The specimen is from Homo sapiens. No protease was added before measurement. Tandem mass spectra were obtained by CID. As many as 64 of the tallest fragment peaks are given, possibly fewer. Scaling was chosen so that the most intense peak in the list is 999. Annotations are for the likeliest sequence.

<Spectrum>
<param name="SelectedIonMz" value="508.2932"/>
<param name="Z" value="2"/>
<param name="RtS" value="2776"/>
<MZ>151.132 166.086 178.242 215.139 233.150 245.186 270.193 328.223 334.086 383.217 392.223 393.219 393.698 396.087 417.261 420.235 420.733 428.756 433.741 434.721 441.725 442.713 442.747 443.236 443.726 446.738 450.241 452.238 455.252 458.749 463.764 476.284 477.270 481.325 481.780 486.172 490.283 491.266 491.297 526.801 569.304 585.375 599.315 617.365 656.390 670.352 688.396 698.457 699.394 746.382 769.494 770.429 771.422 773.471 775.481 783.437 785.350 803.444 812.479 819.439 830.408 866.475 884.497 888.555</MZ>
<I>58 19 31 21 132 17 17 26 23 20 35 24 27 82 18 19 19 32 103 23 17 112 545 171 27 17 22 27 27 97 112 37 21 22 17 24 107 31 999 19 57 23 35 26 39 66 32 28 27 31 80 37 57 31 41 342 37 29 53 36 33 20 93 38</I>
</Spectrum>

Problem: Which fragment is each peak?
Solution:
233.150	y2
569.304	b5
670.352	b6
783.437	b7
392.223	b7 2+
442.747	b8 2+
215.139	y2-H2O
328.223	y3-H2O
383.217	b7-H2O 2+
866.475	b8-H2O
433.741	b8-H2O 2+

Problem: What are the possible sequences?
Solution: RPTDVTLTL [secure]

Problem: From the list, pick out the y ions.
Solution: y2.

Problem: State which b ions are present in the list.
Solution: b5, b6, b7 and b8.